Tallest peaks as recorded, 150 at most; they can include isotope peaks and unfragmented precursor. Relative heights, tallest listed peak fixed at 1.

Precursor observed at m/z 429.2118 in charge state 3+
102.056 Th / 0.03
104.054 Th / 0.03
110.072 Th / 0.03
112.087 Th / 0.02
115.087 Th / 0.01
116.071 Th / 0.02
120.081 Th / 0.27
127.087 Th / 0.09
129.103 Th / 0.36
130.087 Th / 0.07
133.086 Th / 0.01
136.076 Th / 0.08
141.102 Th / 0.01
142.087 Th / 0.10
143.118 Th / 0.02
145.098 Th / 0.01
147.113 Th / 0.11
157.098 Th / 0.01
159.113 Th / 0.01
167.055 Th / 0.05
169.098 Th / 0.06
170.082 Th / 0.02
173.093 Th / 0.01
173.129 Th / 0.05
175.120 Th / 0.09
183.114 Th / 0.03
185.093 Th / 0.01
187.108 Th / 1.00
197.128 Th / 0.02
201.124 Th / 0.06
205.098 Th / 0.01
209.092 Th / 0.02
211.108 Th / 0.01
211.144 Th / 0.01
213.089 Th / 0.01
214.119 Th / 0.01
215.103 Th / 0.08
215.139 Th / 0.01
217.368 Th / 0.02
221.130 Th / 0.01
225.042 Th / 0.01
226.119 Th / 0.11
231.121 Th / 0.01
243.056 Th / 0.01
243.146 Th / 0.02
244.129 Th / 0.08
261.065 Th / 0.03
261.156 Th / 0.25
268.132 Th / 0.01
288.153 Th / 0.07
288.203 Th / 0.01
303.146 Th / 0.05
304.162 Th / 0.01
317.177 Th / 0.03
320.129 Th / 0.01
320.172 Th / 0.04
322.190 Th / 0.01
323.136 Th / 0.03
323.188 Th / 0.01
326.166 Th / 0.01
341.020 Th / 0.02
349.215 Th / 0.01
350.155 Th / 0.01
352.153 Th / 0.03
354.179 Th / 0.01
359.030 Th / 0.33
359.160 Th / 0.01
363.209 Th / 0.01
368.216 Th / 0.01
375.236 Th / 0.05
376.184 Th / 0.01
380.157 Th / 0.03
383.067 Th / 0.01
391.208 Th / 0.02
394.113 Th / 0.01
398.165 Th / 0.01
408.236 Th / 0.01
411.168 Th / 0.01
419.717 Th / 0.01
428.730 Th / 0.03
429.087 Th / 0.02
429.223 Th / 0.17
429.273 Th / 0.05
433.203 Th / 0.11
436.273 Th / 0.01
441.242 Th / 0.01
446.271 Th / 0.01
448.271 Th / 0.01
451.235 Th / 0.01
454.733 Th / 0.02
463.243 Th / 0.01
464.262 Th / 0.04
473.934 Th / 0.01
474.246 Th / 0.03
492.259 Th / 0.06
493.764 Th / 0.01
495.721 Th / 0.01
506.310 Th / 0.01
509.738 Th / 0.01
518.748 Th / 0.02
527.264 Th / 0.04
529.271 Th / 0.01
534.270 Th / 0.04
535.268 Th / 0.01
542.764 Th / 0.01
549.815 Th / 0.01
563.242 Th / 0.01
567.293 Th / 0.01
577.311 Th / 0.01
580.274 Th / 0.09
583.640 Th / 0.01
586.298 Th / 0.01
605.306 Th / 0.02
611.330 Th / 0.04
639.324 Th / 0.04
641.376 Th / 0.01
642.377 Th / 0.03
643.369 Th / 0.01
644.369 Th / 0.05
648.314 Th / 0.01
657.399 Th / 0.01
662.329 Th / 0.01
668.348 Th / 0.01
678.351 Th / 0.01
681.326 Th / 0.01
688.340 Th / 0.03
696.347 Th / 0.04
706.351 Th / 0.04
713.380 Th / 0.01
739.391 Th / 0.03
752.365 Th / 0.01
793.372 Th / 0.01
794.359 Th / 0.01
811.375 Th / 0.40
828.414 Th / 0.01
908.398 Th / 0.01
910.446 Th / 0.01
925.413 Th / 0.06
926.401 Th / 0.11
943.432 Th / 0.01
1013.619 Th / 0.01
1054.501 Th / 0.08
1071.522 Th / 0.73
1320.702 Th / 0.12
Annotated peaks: 112.087 -> imm(R-17), 120.081 -> imm(F), 129.103 -> y1-18, 130.087 -> y1-17, 136.076 -> imm(Y), 145.098 -> internal AT-28, 147.113 -> y1, 173.093 -> internal AT, 187.108 -> a2, 205.098 -> internal FG, 215.103 -> b2, 243.146 -> y2-18, 244.129 -> y2-17, 261.156 -> y2, 320.172 -> internal YR, 359.160 -> y3-17, 376.184 -> y3, 391.208 -> internal YRA, 433.203 -> y4, 454.733 -> y8^2+, 492.259 -> internal YRAT, 527.264 -> y9-18^2+, 534.270 -> b4, 563.242 -> y5-17, 577.311 -> a5, 580.274 -> y5, 605.306 -> b5, 681.326 -> y6, 688.340 -> b6-18, 706.351 -> b6, 752.365 -> y7, 910.446 -> b8, 1054.501 -> y9-17, 1071.522 -> y9
Rank 1: DVYRATFGDNK (confidence 99%)
Modified residues: none
Elemental formula: C56H84N16O19
Monoisotopic mass: 1284.6099 Da
Share of listed intensity explained: 53%
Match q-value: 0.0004
Organism: Homo sapiens
Stretches of unproven order: D1-V2

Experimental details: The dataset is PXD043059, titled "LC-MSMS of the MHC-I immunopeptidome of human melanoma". Species of origin: Homo sapiens. Sample details: extract: MHC class I immunoprecipitated peptides. Prep note: protease digestion skipped. The instrument used was orbitrap.